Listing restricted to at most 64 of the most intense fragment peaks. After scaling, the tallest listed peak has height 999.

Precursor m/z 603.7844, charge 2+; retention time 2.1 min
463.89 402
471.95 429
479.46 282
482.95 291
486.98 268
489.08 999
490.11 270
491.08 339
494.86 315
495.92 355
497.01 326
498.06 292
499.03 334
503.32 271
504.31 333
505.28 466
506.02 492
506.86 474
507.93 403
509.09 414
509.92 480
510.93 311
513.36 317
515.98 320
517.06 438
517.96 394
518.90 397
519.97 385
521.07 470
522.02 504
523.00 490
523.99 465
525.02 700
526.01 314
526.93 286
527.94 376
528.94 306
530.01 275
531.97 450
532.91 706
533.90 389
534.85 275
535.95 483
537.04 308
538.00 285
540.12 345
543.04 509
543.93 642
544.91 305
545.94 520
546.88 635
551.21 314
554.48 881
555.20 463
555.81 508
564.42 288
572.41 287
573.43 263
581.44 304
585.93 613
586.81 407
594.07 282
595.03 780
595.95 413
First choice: DDHEGQPRPR
Est. probability: 0.98
Mods: none
Elemental formula: C48H75N19O18
Precursor mass error: +0.4 ppm
Bond coverage: 0 of 9
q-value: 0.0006
Taxon: Homo sapiens
Precursor neutral mass: 1205.554 Da
Stretches of unproven order: D1-R10
Peak identities: precursor-18^2 (595.03)

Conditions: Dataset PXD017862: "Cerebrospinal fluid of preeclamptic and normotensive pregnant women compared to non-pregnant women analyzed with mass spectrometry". Sample source (organism): Homo sapiens. Experimental condition: material: cerebrospinal fluid. The digesting enzyme was trypsin. Measured on Orbitrap Fusion Lumos (HCD). Fragment masses are of low resolution, good to about 0.5 m/z.